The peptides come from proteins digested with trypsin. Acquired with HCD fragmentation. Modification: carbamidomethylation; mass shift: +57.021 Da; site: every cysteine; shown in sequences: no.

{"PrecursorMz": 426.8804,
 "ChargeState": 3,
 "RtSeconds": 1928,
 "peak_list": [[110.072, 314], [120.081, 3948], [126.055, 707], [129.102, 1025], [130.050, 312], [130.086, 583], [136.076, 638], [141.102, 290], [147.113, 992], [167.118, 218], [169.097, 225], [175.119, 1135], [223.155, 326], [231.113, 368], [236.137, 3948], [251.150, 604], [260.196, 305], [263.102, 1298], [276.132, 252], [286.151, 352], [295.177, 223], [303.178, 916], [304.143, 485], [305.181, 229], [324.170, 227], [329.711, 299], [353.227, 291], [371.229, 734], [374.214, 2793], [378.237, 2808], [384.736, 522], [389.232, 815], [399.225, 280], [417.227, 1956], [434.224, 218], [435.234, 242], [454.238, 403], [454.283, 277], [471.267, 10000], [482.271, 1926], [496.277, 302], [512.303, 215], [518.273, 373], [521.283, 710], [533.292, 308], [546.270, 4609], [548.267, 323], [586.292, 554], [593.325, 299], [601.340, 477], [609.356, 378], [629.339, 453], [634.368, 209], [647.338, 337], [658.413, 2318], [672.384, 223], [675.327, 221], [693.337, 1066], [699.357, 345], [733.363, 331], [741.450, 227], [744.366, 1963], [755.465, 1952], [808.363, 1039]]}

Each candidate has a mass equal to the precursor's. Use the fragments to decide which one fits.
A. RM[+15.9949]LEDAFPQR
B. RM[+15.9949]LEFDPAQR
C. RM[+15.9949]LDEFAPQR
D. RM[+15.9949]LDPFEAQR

The answer is B, RM[+15.9949]LEFDPAQR. Compare the matched b and y ions: 6 for A, 12 for B, 7 for C and 5 for D.

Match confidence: 0.99
Peak annotations:
y4 471.267
b4 546.270
imm. F 120.081
y4²⁺ 236.137
y3 374.214
b6-CH4SO 744.366
b3 417.227
b4-CH4SO 482.271
internal FD 263.102
y1 175.119
b5 693.337
b6 808.363
y2 303.178
a3 389.232
y5 586.292
b2 304.143
b5-CH4SO 629.339
y4-NH3 454.238
a4 518.273
y2-NH3 286.151
y6 733.363
b3-CH4SO 353.227
internal PA-CO 141.102
internal PA 169.097
b5-H2O 675.327